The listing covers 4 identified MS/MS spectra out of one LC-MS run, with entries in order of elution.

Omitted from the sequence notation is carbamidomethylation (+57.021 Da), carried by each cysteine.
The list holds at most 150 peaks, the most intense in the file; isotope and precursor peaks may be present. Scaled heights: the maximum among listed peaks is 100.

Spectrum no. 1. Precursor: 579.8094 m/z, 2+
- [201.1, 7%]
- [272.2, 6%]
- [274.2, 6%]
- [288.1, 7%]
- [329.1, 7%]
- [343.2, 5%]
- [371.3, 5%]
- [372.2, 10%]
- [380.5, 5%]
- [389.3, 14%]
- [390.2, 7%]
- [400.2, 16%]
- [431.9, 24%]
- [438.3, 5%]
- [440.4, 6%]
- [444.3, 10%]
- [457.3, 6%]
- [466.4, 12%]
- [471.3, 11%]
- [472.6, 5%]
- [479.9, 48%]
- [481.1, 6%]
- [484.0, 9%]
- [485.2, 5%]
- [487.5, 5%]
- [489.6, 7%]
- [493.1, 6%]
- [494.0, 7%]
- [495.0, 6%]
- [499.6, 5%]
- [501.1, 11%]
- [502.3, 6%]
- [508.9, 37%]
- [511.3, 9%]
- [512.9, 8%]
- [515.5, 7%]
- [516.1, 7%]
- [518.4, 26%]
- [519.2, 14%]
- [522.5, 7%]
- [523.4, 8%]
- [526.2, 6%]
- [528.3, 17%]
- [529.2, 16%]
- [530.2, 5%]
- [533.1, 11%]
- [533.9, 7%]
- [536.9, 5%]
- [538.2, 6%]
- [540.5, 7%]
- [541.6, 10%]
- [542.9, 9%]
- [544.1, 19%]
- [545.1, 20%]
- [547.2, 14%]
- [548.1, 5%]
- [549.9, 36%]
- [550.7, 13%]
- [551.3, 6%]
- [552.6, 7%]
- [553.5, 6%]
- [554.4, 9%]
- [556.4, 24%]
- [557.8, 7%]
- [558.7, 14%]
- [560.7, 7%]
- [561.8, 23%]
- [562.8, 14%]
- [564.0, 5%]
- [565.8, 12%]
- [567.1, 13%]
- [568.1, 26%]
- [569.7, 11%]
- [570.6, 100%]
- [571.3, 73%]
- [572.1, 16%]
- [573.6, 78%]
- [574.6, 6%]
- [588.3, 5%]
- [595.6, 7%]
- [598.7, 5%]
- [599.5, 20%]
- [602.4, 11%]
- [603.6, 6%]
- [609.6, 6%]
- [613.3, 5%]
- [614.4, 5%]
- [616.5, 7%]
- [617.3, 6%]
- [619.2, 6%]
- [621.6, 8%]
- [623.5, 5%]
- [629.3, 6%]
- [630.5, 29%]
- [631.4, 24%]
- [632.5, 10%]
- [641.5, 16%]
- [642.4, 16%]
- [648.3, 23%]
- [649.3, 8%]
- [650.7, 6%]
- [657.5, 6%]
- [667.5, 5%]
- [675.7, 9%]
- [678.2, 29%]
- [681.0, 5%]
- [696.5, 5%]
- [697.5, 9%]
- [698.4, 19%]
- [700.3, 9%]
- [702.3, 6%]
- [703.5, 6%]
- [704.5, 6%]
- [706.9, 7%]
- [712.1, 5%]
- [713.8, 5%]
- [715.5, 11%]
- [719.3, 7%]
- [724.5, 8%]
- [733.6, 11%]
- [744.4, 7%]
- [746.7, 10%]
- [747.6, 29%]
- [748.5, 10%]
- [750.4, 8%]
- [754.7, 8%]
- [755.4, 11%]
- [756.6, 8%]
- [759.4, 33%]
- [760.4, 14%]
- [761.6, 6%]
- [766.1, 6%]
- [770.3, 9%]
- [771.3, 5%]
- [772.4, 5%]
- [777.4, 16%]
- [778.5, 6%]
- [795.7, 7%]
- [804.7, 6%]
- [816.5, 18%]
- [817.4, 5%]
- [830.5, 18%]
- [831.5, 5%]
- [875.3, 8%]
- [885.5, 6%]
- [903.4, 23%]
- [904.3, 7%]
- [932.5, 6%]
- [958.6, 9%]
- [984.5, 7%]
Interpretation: AEQAGALETLR
Probability correct: 99%
PTMs: none | Molecular formula: C48H83N15O18 | Order taken from the database: A1-E2, T9-L10
Explained peaks:
precursor-H2O++ 570.6
y9++ 479.9
y7 759.4
y4 518.4
y5 631.4
y8 830.5
b6 528.3
b4 400.2
y7 isotope 760.4
y3 389.3
a4 or y3-NH3 372.2
y5 isotope 632.5
y9 958.6
b8 770.3
b3 329.1
b2 201.1
b10 984.5
y6 702.3
b5 457.3
y8 isotope 831.5
b8 isotope 771.3

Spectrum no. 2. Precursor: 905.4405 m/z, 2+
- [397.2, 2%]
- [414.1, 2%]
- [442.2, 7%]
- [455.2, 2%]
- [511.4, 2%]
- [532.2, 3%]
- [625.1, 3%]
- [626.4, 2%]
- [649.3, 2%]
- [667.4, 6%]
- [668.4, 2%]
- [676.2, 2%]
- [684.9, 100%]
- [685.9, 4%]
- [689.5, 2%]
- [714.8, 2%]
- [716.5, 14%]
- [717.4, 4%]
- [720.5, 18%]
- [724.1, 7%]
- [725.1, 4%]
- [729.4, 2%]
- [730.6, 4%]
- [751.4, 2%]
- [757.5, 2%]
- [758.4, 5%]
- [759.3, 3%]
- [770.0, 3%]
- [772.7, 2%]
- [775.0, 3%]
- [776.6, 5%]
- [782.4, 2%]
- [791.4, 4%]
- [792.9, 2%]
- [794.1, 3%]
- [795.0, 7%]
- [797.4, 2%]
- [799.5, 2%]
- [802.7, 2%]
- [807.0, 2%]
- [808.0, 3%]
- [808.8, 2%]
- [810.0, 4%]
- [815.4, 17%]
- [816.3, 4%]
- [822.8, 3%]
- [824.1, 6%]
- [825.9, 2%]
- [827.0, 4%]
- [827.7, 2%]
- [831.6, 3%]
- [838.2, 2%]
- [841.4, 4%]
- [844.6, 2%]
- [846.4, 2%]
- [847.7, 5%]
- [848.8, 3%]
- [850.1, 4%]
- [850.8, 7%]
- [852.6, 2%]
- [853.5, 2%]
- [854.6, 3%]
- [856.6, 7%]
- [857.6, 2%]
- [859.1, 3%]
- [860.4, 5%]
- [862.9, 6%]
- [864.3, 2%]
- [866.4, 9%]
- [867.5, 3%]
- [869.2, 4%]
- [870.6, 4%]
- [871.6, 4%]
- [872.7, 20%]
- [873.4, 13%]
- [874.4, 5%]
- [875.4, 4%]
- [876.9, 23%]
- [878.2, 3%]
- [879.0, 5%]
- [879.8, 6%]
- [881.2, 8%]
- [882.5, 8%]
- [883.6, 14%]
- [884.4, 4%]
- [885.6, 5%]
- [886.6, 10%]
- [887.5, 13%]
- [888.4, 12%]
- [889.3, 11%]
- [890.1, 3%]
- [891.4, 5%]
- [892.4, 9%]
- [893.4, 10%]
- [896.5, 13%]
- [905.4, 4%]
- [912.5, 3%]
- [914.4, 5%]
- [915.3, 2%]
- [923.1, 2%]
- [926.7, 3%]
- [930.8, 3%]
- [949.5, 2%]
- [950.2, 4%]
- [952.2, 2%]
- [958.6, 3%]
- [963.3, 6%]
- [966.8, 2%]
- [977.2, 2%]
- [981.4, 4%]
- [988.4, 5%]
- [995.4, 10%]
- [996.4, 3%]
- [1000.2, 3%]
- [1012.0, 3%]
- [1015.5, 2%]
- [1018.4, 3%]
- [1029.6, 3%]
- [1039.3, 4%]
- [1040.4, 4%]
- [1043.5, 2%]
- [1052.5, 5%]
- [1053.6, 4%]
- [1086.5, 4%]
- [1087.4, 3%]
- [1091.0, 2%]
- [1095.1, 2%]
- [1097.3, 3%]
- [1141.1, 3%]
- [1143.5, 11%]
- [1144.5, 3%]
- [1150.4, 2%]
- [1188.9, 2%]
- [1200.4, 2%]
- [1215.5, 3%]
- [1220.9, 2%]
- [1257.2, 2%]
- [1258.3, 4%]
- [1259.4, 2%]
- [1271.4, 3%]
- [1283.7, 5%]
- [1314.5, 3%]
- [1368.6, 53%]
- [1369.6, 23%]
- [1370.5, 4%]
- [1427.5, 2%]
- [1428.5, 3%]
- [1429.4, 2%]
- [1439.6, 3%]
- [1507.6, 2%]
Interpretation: AGELAPGAGGDVGPETQGAR
Probability correct: 99%
PTMs: none | Molecular formula: C74H120N24O29 | Order taken from the database: A1-L4, P6-A8, G10-D11, P14-E15, T16-R20
Explained peaks:
y15++ 684.9
y15 1368.6
y15 isotope 1369.6
y16++ 720.5
y8 815.4
y12 1143.5
b12 995.4
b5 442.2
b8 667.4
y9 914.4
b13 1052.5
y7 758.4
y8 isotope 816.3
b13 isotope 1053.6
y11 1086.5
b12 isotope 996.4
y12 isotope 1144.5
y5 532.2
y16 1439.6
y7 isotope 759.3
y11 isotope 1087.4
b8-H2O 649.3
y9 isotope 915.3
b8 isotope 668.4

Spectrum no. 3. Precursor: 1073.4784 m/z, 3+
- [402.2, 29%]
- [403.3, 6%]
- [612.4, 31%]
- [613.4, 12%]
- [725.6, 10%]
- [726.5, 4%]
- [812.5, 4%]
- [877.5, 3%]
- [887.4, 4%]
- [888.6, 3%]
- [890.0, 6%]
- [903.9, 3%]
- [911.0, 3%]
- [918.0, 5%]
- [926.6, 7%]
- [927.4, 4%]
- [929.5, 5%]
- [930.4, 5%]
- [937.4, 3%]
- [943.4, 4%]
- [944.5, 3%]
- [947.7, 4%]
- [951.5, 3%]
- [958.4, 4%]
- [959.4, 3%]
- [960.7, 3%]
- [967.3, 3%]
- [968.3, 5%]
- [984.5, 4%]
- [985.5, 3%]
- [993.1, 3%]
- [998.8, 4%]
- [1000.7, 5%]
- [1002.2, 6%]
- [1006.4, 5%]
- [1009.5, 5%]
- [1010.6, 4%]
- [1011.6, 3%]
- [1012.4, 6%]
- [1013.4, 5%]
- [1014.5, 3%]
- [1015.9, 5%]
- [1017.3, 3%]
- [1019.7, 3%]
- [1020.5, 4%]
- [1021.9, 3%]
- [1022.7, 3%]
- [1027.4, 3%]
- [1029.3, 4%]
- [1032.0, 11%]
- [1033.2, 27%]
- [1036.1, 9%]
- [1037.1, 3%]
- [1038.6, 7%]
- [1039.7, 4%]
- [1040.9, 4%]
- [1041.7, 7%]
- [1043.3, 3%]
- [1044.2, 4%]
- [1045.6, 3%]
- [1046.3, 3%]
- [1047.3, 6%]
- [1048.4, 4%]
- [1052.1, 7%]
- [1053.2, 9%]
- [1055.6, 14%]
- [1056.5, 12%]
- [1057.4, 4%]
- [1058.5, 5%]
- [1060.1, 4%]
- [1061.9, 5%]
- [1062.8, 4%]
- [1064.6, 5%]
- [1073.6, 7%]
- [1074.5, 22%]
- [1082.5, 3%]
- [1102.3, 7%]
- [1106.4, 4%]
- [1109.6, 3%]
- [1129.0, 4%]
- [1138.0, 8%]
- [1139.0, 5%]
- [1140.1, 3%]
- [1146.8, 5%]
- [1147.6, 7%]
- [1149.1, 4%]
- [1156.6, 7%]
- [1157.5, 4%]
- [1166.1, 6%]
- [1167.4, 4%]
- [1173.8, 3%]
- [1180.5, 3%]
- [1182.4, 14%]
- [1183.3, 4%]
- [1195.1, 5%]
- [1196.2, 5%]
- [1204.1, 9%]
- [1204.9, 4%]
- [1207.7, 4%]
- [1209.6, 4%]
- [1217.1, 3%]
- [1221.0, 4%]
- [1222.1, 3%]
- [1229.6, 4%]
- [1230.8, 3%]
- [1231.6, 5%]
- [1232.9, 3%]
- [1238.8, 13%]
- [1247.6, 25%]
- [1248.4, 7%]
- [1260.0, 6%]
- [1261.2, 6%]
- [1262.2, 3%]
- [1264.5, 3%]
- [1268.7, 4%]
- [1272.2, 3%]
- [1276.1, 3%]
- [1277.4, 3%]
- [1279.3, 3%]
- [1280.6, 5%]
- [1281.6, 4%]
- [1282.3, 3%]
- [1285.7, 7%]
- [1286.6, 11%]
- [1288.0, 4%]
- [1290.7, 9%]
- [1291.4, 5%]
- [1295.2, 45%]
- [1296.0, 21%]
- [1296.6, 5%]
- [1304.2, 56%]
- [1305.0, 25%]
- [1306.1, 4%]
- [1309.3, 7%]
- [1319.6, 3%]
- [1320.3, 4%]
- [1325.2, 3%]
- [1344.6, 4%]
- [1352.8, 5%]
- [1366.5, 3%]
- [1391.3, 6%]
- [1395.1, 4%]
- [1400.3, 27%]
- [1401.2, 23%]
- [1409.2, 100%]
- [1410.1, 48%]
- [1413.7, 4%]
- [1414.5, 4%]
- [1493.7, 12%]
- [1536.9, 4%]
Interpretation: AEVTEEVEDGKEEDDEEETENSLPIPASK
Probability correct: 99%
PTMs: none | Molecular formula: C132H208N32O61 | Order taken from the database: A1-E17, P24-I25, P26-K29
Explained peaks:
b25++ 1409.2
b23++ 1304.2
b23-H2O++ 1295.2
y6 612.4
y4 402.2
b25-H2O++ 1400.3
b22++ 1247.6
y10 1055.6
y10 isotope 1056.5
y6 isotope 613.4
b18++ 1032.0
y7 725.6
b21++ 1204.1
y9 926.6
y11 1156.6
y12 1285.7
y4 isotope 403.3
y9 isotope 927.4
y11 isotope 1157.5
y8 812.5
y7 isotope 726.5

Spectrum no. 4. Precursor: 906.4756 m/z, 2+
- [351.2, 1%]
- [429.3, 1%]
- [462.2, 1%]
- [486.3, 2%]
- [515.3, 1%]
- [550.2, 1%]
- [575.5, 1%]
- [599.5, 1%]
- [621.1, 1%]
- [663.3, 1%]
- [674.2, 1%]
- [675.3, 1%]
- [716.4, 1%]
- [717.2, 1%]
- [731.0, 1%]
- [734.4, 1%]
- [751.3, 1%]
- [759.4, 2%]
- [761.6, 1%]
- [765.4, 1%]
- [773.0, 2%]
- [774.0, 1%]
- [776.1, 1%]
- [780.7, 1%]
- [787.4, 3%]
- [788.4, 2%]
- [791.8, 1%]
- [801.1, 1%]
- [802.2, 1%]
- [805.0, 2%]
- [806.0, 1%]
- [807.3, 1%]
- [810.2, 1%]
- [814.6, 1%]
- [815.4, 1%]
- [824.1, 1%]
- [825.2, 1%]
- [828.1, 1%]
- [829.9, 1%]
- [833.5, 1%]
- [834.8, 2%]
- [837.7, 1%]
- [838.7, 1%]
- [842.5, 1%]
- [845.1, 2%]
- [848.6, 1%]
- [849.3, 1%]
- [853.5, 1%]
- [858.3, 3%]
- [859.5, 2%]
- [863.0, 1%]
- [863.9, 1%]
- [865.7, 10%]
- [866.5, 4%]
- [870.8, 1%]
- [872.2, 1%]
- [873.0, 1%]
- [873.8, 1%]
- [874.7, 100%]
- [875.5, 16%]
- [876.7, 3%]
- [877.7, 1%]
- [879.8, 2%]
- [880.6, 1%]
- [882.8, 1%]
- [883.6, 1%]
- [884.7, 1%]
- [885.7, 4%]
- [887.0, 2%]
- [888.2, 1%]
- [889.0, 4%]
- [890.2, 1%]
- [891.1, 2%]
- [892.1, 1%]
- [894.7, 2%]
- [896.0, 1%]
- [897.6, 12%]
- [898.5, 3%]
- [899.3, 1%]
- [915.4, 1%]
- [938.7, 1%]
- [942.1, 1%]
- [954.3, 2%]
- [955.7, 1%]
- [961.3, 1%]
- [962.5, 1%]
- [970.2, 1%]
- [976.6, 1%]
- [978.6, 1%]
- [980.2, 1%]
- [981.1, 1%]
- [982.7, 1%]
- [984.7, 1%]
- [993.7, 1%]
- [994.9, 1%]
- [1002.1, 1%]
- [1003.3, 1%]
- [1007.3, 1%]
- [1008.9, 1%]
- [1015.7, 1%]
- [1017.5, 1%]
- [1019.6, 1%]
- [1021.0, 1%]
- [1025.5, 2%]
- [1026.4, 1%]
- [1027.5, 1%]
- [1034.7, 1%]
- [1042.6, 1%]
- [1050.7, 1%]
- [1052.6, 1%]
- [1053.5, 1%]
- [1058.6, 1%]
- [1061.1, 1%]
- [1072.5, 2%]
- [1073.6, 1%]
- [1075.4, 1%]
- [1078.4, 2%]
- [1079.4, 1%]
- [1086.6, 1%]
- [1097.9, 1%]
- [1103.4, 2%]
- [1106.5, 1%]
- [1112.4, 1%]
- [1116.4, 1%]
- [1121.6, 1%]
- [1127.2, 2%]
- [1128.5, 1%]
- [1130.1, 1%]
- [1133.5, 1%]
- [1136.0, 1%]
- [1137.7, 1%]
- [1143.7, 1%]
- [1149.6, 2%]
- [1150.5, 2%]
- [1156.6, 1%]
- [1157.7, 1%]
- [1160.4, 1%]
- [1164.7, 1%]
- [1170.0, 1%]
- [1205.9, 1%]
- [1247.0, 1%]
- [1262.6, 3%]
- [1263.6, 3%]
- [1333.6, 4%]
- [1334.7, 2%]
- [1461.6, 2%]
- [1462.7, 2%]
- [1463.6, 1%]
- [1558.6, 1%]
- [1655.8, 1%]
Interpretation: RPYSVAIAGYALAQM(+15.99)GK
Probability correct: 90%
PTMs: oxidation on M15 | Molecular formula: C81H130N22O23S | Order taken from the database: R1-I7, G9-Y10, A11-L12, Q14-K17
Explained peaks:
b13 1333.6
b8 858.3
b12 1262.6
b12 isotope 1263.6
b7 787.4
y10 1025.5
b10 1078.4
y9 954.3
b8 isotope 859.5
b13 isotope 1334.7
b7 isotope 788.4
b10 isotope 1079.4
y10 isotope 1026.4

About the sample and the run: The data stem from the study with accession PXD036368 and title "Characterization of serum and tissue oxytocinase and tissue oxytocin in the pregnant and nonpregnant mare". The sample was prepared from Equus caballus. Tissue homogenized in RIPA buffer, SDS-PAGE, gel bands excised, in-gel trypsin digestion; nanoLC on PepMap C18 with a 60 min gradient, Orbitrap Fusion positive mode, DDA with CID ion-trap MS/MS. Proteolysis: trypsin. Analysis was carried out on Orbitrap Fusion. Fragment m/z values are accurate only to about 0.5.